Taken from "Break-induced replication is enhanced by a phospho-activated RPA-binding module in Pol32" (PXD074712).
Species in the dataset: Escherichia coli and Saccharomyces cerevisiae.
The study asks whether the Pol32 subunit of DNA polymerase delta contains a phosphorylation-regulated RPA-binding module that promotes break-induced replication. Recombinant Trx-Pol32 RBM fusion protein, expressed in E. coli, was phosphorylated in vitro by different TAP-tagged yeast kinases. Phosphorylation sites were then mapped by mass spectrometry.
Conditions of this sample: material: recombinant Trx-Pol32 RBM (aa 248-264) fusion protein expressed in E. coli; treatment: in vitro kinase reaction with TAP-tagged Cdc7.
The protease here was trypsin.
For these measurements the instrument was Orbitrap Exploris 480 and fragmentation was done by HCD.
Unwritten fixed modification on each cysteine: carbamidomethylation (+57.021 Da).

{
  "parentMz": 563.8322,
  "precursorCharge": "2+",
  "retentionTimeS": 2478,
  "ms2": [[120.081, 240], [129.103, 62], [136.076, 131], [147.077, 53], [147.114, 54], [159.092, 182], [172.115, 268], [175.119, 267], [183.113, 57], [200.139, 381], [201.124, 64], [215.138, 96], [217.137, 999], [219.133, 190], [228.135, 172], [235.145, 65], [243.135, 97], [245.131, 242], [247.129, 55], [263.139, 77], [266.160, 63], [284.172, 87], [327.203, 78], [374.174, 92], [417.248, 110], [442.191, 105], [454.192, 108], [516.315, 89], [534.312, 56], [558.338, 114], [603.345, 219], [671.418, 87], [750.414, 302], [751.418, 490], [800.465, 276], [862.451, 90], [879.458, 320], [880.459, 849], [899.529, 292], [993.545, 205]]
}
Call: NLVELAQLAR (confidence 99%)
Mods: none
Chemical formula: C49H87N15O15
Intensity explained: 25%
Bonds covered: 5 of 9
Protein match: HTH-type transcriptional regulator HexR (hexR, P46118)
Protein positions: 190-199
Protein's organism: Escherichia coli
Neutral mass: 1125.650 Da
Ion assignments:
y1	175.119
y5	558.338
y6	671.418
y7	800.465
y8	899.529
b2	228.135
b3	327.203
b7-H2O	750.414
a2	200.139